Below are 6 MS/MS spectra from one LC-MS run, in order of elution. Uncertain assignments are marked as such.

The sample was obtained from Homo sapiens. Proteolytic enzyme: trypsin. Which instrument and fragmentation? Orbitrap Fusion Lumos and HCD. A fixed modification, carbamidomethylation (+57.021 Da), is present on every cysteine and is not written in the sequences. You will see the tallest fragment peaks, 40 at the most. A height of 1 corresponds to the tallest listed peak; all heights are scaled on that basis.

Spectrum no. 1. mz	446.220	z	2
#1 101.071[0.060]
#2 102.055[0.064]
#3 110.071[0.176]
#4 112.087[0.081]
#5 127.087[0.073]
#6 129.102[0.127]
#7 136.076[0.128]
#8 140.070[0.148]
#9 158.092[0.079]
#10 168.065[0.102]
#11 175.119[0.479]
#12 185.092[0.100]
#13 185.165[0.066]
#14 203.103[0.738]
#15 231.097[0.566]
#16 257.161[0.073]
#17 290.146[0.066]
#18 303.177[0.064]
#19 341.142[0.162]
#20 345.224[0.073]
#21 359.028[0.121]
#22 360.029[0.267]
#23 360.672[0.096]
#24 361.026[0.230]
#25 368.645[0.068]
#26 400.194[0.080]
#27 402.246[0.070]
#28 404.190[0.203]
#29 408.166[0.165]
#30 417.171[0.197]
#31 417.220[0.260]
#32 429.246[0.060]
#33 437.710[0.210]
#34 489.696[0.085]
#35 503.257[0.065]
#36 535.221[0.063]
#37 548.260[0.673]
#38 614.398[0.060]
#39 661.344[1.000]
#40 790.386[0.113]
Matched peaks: 175.119 = y1 | 303.177 = y2 | 417.220 = y3 | 548.260 = y4 | 661.344 = y5 | 790.386 = y6 | 231.097 = b2 | 158.092 = y1-17 | 400.194 = y3-17 | 203.103 = a2 | 437.710 = p-17^2 | 101.071 = imm Q | 102.055 = imm E | 112.087 = imm R-17
Top candidate: TEIMNQR
Est. probability: 99%
Elemental formula: C35H62N12O13S; Share of listed intensity explained: 59%; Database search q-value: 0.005; Source protein: Hydroxymethylglutaryl-CoA synthase, mitochondrial (HMGCS2, P54868); Residues the ladder does not order: none

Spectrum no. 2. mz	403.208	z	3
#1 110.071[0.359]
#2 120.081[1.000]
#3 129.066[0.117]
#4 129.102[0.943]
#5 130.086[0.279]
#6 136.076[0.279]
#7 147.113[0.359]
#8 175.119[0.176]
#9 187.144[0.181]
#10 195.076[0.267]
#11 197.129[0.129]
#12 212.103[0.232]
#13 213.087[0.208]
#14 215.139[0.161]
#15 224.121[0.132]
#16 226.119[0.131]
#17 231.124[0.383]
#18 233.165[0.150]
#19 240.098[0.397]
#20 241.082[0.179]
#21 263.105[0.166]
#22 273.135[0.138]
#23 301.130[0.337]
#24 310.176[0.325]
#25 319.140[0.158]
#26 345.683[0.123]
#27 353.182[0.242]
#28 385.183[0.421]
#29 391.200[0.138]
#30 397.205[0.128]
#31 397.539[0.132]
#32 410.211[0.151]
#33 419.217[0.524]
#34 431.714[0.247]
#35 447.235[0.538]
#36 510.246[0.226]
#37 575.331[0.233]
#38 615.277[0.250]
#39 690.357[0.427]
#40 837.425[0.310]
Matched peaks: 147.113 = y1 | 310.176 = y2 | 447.235 = y3 | 224.121 = y3^2 | 575.331 = y4 | 690.357 = y5 | 345.683 = y5^2 | 837.425 = y6 | 419.217 = y6^2 | 129.102 = y1-18 | 130.086 = y1-17 | 410.211 = y6-18^2 | 240.098 = b2-18 | 241.082 = b2-17 | 353.182 = b3-18 | 615.277 = b5-18 | 397.205 = p-18^3 | 263.105 = internal FD | 273.135 = internal HY-28 | 301.130 = internal HY | 391.200 = internal FDK | 110.071 = imm H | 120.081 = imm F | 136.076 = imm Y | 397.539 = p-18^3 iso1
Top candidate: QEIFDKHYK
Est. probability: 99%
Elemental formula: C56H82N14O16; Share of listed intensity explained: 72%; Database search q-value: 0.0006; Source protein: Isocitrate dehydrogenase [NADP], mitochondrial (IDH2, P48735); Residues the ladder does not order: Q1-I3

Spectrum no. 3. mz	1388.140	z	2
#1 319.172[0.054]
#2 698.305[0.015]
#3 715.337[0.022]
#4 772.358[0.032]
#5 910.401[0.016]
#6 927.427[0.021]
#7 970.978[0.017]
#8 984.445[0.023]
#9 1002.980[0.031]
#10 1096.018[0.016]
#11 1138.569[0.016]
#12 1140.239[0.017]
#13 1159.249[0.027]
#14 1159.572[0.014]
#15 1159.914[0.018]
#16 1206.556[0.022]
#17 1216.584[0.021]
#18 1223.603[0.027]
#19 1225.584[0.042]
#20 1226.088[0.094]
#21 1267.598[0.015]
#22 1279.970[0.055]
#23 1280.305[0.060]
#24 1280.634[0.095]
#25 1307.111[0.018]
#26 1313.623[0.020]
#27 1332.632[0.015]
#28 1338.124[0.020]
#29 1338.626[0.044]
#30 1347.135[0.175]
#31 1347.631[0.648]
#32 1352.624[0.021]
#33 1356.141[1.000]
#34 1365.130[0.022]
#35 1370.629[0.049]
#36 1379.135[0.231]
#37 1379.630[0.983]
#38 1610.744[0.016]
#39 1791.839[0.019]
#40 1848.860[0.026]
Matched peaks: 319.172 = y3 | 715.337 = y7 | 772.358 = y8 | 1223.603 = y13 | 1280.634 = y14 | 1791.839 = y19 | 1848.860 = y20 | 1002.980 = y21^2 | 1096.018 = y23^2 | 927.427 = b10 | 984.445 = b11 | 910.401 = b20^2 | 698.305 = y7-17 | 1206.556 = y13-17 | 970.978 = y21-64^2 | 1356.141 = p-64^2 | 1379.135 = p-18^2 | 1379.630 = p-17^2
Top candidate: QGPSGASGERGPP[+15.9949]GPM[+15.9949]GPP[+15.9949]GLAGPP[+15.9949]GESGR
Est. probability: 20%
Other candidates: QGPSGASGERGP[+15.9949]P[+15.9949]GPMGPP[+15.9949]GLAGPP[+15.9949]GESGR (5%); QGPSGASGERGPP[+15.9949]GP[+15.9949]MGPP[+15.9949]GLAGPP[+15.9949]GESGR (5%); none of these (70%)
Positional isomers that this scan does not fully resolve.

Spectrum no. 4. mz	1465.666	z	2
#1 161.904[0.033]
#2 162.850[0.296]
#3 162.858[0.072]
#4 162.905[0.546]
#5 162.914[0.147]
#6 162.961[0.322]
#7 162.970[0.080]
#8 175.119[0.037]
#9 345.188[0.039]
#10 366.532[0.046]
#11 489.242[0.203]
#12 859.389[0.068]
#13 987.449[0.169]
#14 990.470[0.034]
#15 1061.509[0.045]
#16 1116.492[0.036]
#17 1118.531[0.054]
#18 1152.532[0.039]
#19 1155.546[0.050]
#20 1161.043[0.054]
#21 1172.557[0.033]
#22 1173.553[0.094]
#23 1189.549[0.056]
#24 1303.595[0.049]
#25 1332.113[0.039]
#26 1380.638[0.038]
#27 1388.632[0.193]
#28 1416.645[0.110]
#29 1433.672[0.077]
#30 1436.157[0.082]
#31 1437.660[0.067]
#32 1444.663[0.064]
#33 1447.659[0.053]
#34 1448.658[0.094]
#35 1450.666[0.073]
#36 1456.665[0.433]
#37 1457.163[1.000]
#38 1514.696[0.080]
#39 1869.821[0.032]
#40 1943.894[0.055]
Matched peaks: 175.119 = y1 | 345.188 = y3 | 489.242 = y5 | 859.389 = y9 | 987.449 = y11 | 1116.492 = y12 | 1416.645 = y15 | 1869.821 = y20 | 1161.043 = y25^2 | 1189.549 = y26^2 | 1303.595 = y28^2 | 1332.113 = y29^2 | 1388.632 = y30^2 | 990.470 = b11 | 1061.509 = b12 | 1118.531 = b13 | 1514.696 = b17 | 1943.894 = b21 | 1152.532 = y25-17^2 | 1456.665 = p-18^2 | 1457.163 = p-17^2
Top candidate: GPP[+15.9949]GPMGP[+15.9949]PGLAGP[+15.9949]PGESGREGAP[+15.9949]GAEGSP[+15.9949]GR
Est. probability: 15%
Other candidates: GP[+15.9949]PGPMGPP[+15.9949]GLAGP[+15.9949]PGESGREGAP[+15.9949]GAEGSP[+15.9949]GR (10%); GP[+15.9949]PGPMGP[+15.9949]PGLAGPP[+15.9949]GESGREGAP[+15.9949]GAEGSP[+15.9949]GR (10%); none of these (65%)
Positional isomers that this scan does not fully resolve.

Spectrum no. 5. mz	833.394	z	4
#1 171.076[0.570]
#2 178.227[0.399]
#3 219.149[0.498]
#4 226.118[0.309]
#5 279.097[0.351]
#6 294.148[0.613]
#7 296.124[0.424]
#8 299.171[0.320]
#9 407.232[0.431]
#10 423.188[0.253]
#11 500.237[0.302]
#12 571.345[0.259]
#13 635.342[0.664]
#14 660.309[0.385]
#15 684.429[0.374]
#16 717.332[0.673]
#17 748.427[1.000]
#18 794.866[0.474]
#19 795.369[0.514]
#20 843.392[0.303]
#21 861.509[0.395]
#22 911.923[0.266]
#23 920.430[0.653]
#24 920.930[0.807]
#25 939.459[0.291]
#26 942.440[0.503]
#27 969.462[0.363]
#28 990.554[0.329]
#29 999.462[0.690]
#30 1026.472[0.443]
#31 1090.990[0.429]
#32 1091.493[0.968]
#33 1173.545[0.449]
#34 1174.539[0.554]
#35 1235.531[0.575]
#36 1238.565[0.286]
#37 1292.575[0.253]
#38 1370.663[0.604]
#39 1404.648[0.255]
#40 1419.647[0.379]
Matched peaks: 294.148 = y2 | 407.232 = y3 | 635.342 = y5 | 748.427 = y6 | 861.509 = y7 | 990.554 = y8 | 660.309 = b6 | 717.332 = b7 | 942.440 = b9 | 999.462 = b10 | 500.237 = b10^2 | 794.866 = b16^2 | 843.392 = b17^2 | 920.430 = b19^2 | 1026.472 = b21^2 | 1090.990 = b22^2 | 1235.531 = b24^2 | 571.345 = y5-64 | 684.429 = y6-64 | 911.923 = b19-17^2 | 171.076 = internal P[+15.9949]G | 226.118 = internal PQ | 795.369 = b16^2 iso1 | 920.930 = b19^2 iso1 | 1091.493 = b22^2 iso1
Top candidate: GYRGPEGPQGPP[+15.9949]GHQGPPGPDECEILDIIM[+15.9949]K
Est. probability: 70%
Other candidates: none of these (30%)

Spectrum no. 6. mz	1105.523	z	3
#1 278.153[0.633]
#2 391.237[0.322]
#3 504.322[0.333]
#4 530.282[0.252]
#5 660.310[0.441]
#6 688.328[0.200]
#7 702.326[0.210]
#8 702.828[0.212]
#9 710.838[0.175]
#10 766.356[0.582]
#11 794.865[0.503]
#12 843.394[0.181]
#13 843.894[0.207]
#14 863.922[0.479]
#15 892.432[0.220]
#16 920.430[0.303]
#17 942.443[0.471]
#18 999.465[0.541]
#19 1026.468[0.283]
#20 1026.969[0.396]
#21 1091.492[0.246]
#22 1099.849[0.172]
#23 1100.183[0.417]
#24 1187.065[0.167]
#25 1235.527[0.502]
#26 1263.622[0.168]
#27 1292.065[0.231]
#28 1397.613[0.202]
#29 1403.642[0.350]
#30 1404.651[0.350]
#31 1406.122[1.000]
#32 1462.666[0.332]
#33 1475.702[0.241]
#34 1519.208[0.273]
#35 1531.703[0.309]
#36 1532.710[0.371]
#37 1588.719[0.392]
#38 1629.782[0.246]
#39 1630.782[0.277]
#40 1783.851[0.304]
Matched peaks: 278.153 = y2 | 391.237 = y3 | 504.322 = y4 | 1263.622 = y10 | 1475.702 = y12 | 1629.782 = y14 | 863.922 = y15^2 | 1783.851 = y16 | 892.432 = y16^2 | 1187.065 = y22^2 | 660.310 = b6 | 942.443 = b9 | 999.465 = b10 | 1403.642 = b14 | 702.326 = b14^2 | 1531.703 = b15 | 766.356 = b15^2 | 1588.719 = b16 | 794.865 = b16^2 | 843.394 = b17^2 | 920.430 = b19^2 | 1026.468 = b21^2 | 1235.527 = b24^2 | 1292.065 = b25^2 | 1406.122 = b27^2 | 1462.666 = b28^2 | 1519.208 = b29^2 | 1397.613 = b27-17^2 | 1099.849 = p-17^3 | 702.828 = b14^2 iso1 | 843.894 = b17^2 iso1 | 1026.969 = b21^2 iso1 | 1100.183 = p-17^3 iso1 | 1404.651 = b14 iso1 | 1532.710 = b15 iso1 | 1630.782 = y14 iso1
Top candidate: GYRGPEGPQGPP[+15.9949]GHQGPPGPDECEILDIIMK
Est. probability: 70%
Other candidates: none of these (30%)